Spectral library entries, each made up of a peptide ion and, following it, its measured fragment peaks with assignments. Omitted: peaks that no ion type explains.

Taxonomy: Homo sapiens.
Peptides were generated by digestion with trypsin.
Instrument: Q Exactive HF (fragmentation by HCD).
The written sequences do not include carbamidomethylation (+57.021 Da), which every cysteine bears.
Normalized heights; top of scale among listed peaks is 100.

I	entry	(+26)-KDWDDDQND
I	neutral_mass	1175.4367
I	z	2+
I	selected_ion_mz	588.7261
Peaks
• 127.123 52 a1
• 134.044 43 y1
• 155.117 98 b1
• 159.091 46 imm W
• 231.061 77 y2-17
• 244.093 13 int DQ
• 248.087 37 y2
• 252.134 57 b2-18
• 253.118 29 b2-17
• 270.144 100 b2
• 302.113 17 int DW
• 428.227 17 a3
• 438.213 14 b3-18
• 439.195 18 b3-17
• 456.223 60 b3
• 553.240 16 b4-18
• 554.221 24 b4-17
• 571.249 89 b4
• 669.248 25 b5-17
• 686.276 85 b5
• 783.294 27 b6-18
• 784.279 19 b6-17
• 801.302 77 b6
END
Assignment confidence: fairly high